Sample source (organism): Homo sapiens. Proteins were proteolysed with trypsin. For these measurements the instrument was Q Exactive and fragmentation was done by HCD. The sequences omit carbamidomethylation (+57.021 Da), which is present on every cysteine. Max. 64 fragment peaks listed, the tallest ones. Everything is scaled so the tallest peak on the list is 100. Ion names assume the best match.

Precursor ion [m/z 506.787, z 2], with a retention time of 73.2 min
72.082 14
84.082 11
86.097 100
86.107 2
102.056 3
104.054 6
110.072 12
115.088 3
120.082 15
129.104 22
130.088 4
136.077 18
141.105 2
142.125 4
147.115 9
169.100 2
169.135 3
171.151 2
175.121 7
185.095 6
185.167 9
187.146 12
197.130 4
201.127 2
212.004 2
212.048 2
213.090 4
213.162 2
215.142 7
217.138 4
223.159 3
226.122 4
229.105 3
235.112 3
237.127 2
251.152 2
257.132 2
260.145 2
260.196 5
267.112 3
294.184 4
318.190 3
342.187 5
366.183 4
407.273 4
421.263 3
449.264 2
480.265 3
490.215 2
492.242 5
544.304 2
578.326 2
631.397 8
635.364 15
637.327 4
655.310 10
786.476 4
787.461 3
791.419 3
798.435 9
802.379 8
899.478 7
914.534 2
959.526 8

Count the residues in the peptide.
The peptide has 8 residues.

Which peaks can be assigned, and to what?
ion	m/z
immonium K-NH3	84.082
immonium L/I	86.097
immonium M	104.054
immonium F	120.082
y1-H2O	129.104
y1-NH3	130.088
immonium Y	136.077
y1	147.115
a2	187.146
b2-H2O	197.130
b2	215.142
int(PM)	229.105
y2	294.184
y5 2+	318.190
int(PML)	342.187
y3	407.273
y5	635.364
y6	798.435
y7	899.478

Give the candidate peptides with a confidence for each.
ITYPMLFK (very strong)

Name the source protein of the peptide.
Ubiquitin recognition factor in ER-associated degradation protein 1 (UFD1, Q92890), residues 61 to 68.